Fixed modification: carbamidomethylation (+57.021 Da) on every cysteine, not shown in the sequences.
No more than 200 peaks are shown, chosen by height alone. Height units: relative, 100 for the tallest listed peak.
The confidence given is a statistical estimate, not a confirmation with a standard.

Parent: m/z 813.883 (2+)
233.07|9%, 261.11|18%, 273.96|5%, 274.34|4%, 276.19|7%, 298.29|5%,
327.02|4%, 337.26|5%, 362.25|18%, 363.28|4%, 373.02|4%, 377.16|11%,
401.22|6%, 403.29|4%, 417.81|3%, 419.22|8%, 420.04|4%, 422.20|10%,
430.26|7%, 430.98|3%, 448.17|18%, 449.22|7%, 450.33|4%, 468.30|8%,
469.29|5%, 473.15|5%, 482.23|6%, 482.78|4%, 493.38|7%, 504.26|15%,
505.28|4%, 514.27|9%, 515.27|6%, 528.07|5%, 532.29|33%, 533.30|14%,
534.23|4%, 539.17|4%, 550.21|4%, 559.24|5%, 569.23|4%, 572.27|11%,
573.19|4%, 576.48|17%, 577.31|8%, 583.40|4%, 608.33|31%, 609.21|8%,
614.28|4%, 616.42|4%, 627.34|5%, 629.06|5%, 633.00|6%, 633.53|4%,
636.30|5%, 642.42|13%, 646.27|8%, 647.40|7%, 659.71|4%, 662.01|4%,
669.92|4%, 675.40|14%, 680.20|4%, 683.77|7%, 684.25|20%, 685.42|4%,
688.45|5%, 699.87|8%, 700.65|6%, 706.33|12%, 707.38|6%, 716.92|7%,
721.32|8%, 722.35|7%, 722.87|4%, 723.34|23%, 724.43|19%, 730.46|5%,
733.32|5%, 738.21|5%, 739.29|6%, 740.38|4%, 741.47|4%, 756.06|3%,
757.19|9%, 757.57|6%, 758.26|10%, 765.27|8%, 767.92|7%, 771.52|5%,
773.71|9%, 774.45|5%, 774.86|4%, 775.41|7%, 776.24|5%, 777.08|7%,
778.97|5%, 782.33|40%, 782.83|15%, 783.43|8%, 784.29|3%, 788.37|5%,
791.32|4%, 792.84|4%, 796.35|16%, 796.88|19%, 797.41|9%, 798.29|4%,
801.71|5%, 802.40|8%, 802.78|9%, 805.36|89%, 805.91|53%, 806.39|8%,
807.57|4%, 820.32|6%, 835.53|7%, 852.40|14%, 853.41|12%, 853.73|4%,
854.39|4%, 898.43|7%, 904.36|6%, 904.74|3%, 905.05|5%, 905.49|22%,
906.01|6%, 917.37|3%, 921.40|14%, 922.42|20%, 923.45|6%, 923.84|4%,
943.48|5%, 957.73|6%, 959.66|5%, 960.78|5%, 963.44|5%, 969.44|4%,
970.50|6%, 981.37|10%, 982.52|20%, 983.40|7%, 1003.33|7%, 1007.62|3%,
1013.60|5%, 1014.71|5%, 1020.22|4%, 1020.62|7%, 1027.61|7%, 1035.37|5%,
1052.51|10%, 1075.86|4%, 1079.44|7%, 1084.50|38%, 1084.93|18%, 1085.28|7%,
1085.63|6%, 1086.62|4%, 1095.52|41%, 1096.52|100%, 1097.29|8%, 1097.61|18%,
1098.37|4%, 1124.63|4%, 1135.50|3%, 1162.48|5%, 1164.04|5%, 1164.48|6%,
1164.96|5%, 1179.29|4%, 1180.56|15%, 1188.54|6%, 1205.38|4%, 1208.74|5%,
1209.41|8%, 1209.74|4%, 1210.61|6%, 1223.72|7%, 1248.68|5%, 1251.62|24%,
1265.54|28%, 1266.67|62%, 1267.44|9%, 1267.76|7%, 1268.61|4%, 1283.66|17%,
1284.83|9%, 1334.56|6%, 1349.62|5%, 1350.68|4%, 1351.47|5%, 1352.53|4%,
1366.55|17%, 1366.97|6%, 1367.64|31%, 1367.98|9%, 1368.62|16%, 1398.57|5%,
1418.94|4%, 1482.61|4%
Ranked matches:
#1 M[Oxidation]LTGINEEFQATEK	0.99
Modified residues: oxidation on M1
Chemical formula: C69H111N17O26S
Calculated mass: 1625.7607 Da
Explained intensity: 25%
Source protein: ADF-H domain-containing protein (AB1Y20_012498, A0AB34ILJ6)
Location: 123-136
Stretches of unproven order: M1-L2, F9-Q10, E13-K14
Annotation: 233.07 = a2; 261.11 = b2; 276.19 = y2; 362.25 = b3; 363.28 = b3 M+1; 377.16 = y3; 401.22 = b4-H2O; 419.22 = b4; 430.26 = y4-H2O; 448.17 = y4; 449.22 = y4 M+1; 504.26 = a5; 514.27 = b5-H2O; 532.29 = b5; 533.30 = b5 M+1; 559.24 = y5-NH3; 646.27 = b6; 706.33 = y6-NH3; 707.38 = y6-NH3 M+1; 723.34 = y6; 758.26 = b7-NH3; 775.41 = b7; 805.36 = precursor-H2O++; 852.40 = y7; 904.36 = b8; 963.44 = y8-H2O; 981.37 = y8; 1095.52 = y9; 1162.48 = b10-NH3; 1265.54 = y11; 1334.56 = b12-NH3; 1349.62 = y12-NH3; 1350.68 = y12-NH3 M+1; 1366.55 = y12

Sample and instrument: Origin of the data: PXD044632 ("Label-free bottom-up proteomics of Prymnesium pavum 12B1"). The specimen is from Prymnesium parvum. Sample details: strain: 12B1; material: lyophilized cell pellet; extract: tryptic peptides (urea/SDS lysate). The proteins had been digested by trypsin. The instrument was Orbitrap Fusion, and the fragmentation method was CID. Low-resolution MS/MS; allow 0.5 m/z on fragment masses.